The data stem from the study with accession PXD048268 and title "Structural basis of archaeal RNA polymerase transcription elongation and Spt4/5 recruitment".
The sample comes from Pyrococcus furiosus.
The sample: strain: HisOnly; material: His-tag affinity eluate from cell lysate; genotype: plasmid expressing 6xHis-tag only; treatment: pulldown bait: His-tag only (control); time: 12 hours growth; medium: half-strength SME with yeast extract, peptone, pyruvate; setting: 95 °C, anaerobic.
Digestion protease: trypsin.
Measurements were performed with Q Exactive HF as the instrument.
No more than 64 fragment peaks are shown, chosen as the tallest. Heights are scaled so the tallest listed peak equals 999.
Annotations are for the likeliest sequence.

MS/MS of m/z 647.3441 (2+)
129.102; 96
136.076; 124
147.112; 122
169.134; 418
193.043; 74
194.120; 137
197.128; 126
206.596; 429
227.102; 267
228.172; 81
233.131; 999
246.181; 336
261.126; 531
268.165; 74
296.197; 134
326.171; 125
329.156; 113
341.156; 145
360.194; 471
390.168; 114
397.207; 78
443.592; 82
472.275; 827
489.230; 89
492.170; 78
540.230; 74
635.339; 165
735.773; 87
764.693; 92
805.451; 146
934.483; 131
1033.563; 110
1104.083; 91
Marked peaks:
y1-H2O	129.10
immonium Y	136.08
y1	147.11
b2-CH4SO	197.13
int PE	227.10
y2-H2O	228.17
a2	233.13
y2	246.18
b2	261.13
b3-CH4SO	296.20
int PEV	326.17
b3	360.19
int YPE	390.17
y4	472.28
int YPEV	489.23
y5	635.34
y7	805.45
y8	934.48
y9	1033.56
Top candidate: M(ox)LVEGIYPEVK [99%]
Monoisotopic mass: 1292.6686 Da | Error: +3.9 ppm | Matched intensity: 72% | Backbone bonds with an ion: 7 of 10 | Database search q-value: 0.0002 | Protein: Multidrug transporter (PFDSM3638_01965, A0A5C0XNY9) | Residues: 590-600 | Protein's organism: Pyrococcus furiosus | Order taken from the database: M1-L2, G5-I6, P8-E9